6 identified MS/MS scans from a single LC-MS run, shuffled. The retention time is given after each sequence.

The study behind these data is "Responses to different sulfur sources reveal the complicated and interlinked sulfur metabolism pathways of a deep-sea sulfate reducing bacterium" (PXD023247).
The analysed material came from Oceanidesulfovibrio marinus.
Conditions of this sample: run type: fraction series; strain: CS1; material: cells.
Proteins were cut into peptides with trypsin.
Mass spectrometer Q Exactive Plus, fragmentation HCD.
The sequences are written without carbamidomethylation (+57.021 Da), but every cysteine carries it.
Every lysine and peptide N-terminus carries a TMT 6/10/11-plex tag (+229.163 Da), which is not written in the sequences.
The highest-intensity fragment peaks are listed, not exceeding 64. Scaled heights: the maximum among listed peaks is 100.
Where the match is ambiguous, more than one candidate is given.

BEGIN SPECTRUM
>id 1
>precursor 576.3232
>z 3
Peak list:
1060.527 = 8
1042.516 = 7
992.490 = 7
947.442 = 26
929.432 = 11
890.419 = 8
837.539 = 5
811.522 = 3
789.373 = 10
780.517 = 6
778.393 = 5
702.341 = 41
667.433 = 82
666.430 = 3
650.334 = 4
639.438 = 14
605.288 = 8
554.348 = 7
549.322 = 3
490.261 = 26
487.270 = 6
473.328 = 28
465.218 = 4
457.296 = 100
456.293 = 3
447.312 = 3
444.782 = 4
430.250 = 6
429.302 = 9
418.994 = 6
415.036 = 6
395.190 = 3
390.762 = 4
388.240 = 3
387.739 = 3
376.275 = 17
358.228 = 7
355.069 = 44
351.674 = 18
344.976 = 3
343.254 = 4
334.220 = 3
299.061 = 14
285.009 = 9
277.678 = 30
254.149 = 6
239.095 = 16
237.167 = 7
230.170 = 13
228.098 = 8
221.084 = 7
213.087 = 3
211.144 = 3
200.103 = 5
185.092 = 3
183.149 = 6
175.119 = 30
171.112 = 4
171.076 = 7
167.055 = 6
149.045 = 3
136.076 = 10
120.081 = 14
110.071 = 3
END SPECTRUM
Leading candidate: AGVPIIGTSPDSIDR
Confidence in the match: 99%
Peak labels: int(IG) = 171.112, y(1) = 175.119, int(PI-CO) = 183.149, int(SP) = 185.092, int(PI) = 211.144, int(PD) = 213.087, intact tag = 230.170, int(GVP) = 254.149, y(6) 2+ = 351.674, b(2) = 358.228, y(7) 2+ = 395.190, a(3) = 429.302, b(3) = 457.296, y(9)-H2O 2+ = 465.218, y(4) = 490.261, b(4) = 554.348, y(5) = 605.288, a(5) = 639.438, b(5) = 667.433, y(6) = 702.341, b(6) = 780.517, y(7) = 789.373, b(7) = 837.539, y(8) = 890.419, y(9)-H2O = 929.432, y(9) = 947.442, y(10)-H2O = 1042.516, y(10) = 1060.527
Elution time: 38.6 minutes

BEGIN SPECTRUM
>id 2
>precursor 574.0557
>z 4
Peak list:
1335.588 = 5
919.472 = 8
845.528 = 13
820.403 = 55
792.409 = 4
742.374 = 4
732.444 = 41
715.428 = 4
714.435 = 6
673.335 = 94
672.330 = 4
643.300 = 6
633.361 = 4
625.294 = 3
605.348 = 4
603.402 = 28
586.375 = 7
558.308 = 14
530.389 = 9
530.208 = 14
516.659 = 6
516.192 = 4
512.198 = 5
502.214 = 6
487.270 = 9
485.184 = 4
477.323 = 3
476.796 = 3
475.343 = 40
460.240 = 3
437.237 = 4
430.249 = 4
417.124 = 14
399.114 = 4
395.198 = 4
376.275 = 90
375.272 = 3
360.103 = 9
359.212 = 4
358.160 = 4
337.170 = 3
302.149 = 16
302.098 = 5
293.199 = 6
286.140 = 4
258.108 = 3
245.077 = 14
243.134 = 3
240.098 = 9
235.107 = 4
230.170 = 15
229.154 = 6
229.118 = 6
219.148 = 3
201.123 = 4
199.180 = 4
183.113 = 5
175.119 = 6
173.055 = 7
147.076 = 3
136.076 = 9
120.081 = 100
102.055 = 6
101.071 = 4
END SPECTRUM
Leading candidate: EAGADFVGDEDLIEQVK
Confidence in the match: 99%
Peak labels: imm. Q = 101.071, imm. E = 102.055, imm. F = 120.081, int(GD) = 173.055, int(DL-CO) = 201.123, int(DL) = 229.118, intact tag = 230.170, int(EQ-H2O) = 240.098, int(IE) = 243.134, int(DE) = 245.077, int(EQ) = 258.108, int(GDE) = 302.098, int(EDL) = 358.160, b(1) = 359.212, int(DED) = 360.103, y(1) = 376.275, int(GDED) = 417.124, b(2) = 430.249, y(2) = 475.343, b(3) = 487.270, b(4) = 558.308, y(3)-NH3 = 586.375, y(3) = 603.402, b(5) = 673.335, y(4)-H2O = 714.435, y(4) = 732.444, a(6) = 792.409, b(6) = 820.403, y(5) = 845.528, b(7) = 919.472, b(11) = 1335.588
Elution time: 46.5 minutes

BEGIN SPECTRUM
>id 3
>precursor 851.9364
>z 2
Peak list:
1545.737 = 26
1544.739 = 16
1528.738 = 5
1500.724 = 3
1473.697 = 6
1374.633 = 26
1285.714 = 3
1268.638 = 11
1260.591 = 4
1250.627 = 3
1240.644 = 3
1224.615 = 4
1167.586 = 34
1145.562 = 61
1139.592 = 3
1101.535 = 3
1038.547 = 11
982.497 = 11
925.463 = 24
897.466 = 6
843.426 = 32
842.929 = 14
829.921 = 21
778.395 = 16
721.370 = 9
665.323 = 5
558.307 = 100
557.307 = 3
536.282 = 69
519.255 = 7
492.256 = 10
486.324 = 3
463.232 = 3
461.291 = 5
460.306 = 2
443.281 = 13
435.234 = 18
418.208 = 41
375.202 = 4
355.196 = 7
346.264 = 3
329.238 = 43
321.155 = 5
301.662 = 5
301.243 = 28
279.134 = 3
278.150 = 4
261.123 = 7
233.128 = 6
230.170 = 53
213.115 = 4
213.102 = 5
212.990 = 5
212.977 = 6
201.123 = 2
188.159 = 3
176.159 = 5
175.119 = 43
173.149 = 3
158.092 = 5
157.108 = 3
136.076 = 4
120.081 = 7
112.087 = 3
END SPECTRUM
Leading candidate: VNDYGFIETPYR
Confidence in the match: 99%
Peak labels: imm. R-NH3 = 112.087, imm. F = 120.081, imm. Y = 136.076, y(1)-H2O = 157.108, y(1)-NH3 = 158.092, y(1) = 175.119, intact tag = 230.170, int(PY-CO) = 233.128, int(PY) = 261.123, a(1) = 301.243, y(2)-NH3 = 321.155, b(1) = 329.238, y(3)-NH3 = 418.208, y(3) = 435.234, b(2) = 443.281, y(4)-NH3 = 519.255, y(4) = 536.282, b(3) = 558.307, y(5) = 665.323, b(4) = 721.370, b(5) = 778.395, precursor-H2O 2+ = 842.929, precursor-NH3 2+ = 843.426, a(6) = 897.466, b(6) = 925.463, y(8) = 982.497, b(7) = 1038.547, a(8) = 1139.592, y(9) = 1145.562, b(8) = 1167.586, a(9) = 1240.644, b(9)-H2O = 1250.627, y(10) = 1260.591, b(9) = 1268.638, y(11) = 1374.633, b(11) = 1528.738
Elution time: 39.3 minutes

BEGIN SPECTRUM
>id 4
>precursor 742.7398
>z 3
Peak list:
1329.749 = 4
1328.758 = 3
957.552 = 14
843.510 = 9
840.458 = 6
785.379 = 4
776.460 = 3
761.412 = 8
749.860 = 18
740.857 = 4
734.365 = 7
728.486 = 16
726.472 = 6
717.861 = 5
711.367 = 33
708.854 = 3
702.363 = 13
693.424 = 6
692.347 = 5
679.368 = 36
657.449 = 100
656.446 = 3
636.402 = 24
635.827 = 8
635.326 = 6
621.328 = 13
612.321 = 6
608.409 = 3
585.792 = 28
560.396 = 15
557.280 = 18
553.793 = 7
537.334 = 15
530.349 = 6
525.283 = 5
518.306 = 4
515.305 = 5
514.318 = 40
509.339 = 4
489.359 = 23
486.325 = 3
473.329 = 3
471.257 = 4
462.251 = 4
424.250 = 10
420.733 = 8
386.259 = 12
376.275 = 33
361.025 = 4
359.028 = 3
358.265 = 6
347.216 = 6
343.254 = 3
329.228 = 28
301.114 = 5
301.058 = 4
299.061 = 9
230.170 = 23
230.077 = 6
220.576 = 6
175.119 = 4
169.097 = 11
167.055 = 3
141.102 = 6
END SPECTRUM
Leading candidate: GHLVGM[+15.9949]TGDGVNDAPALK
Confidence in the match: 99%
Peak labels: int(AP-CO) = 141.102, int(AP) = 169.097, int(ND) = 230.077, intact tag = 230.170, int(NDA) = 301.114, y(4) 2+ = 329.228, b(5) 2+ = 347.216, y(1)-H2O = 358.265, y(1) = 376.275, b(6) 2+ = 420.733, b(2) = 424.250, b(7)-H2O 2+ = 462.251, b(7) 2+ = 471.257, y(2) = 489.359, a(3) = 509.339, b(3) = 537.334, b(9) 2+ = 557.280, y(3) = 560.396, b(10) 2+ = 585.792, a(4) = 608.409, b(11) 2+ = 635.326, b(11) 2+ isotope = 635.827, b(4) = 636.402, y(4) = 657.449, b(12) 2+ = 692.347, b(5) = 693.424, y(5) = 728.486, b(13)-H2O 2+ = 740.857, b(13) 2+ = 749.860, b(6)-CH4SO = 776.460, b(14) 2+ = 785.379, b(6) = 840.458, y(6) = 843.510, y(7) = 957.552
Elution time: 28.0 minutes

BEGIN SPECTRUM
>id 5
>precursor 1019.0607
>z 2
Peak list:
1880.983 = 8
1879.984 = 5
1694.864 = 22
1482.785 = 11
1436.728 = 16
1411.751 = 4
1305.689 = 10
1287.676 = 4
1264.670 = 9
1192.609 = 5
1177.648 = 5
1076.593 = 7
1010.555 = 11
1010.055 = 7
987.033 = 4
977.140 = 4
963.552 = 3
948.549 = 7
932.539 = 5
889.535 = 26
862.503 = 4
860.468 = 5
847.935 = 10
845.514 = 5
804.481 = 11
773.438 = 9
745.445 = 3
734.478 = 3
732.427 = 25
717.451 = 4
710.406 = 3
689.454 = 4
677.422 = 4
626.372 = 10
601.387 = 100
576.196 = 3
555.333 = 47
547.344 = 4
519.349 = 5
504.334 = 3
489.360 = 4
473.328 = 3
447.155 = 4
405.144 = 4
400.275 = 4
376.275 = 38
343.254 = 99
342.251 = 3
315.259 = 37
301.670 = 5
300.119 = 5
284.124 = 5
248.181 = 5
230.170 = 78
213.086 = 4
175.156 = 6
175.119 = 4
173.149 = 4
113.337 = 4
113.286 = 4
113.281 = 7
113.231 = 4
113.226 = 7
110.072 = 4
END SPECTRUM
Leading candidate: LPDAFSTGSSIMPQK
Confidence in the match: 99%
Peak labels: int(PD) = 213.086, intact tag = 230.170, int(PDA) = 284.124, a(1) = 315.259, b(1) = 343.254, y(1) = 376.275, y(2) = 504.334, b(3) = 555.333, y(3) = 601.387, b(4) = 626.372, y(4) = 732.427, a(5) = 745.445, b(5) = 773.438, y(5) = 845.514, y(14) 2+ = 847.935, b(6) = 860.468, y(6) = 932.539, precursor-H2O 2+ = 1010.055, precursor-H2O 2+ isotope = 1010.555, y(8) = 1076.593, y(9) = 1177.648, b(10) = 1192.609, y(10) = 1264.670, b(11)-H2O = 1287.676, b(11) = 1305.689, y(11) = 1411.751, b(12) = 1436.728, y(12) = 1482.785, y(14) = 1694.864
Elution time: 46.6 minutes

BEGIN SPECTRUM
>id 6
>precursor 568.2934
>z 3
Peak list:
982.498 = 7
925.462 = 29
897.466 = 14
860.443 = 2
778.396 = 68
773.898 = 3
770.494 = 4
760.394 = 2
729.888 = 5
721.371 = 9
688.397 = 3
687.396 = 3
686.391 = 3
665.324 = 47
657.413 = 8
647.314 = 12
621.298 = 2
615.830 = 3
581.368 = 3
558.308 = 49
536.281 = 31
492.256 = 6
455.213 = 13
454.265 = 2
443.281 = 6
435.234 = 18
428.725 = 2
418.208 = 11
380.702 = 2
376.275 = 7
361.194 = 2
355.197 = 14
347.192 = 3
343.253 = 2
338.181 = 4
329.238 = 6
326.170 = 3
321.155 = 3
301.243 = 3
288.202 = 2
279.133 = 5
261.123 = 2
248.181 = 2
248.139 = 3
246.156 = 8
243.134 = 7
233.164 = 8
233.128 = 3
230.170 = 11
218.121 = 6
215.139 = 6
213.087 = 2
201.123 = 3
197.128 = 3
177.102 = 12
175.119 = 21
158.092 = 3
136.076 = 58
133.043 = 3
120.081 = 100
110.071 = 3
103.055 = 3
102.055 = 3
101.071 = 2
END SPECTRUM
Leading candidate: VNDYGFIETPYR
Confidence in the match: 99%
Peak labels: imm. E = 102.055, imm. F = 120.081, imm. Y = 136.076, y(1)-NH3 = 158.092, y(1) = 175.119, int(IE-CO) = 215.139, y(3) 2+ = 218.121, intact tag = 230.170, int(PY-CO) = 233.128, int(IE) = 243.134, int(PY) = 261.123, a(1) = 301.243, y(2)-NH3 = 321.155, b(1) = 329.238, y(2) = 338.181, y(6)-H2O 2+ = 380.702, y(3)-NH3 = 418.208, y(3) = 435.234, b(2) = 443.281, y(4) = 536.281, b(3) = 558.308, y(5)-H2O = 647.314, y(5) = 665.324, b(4) = 721.371, b(5) = 778.396, a(6) = 897.466, b(6) = 925.462, y(8) = 982.498
Elution time: 39.4 minutes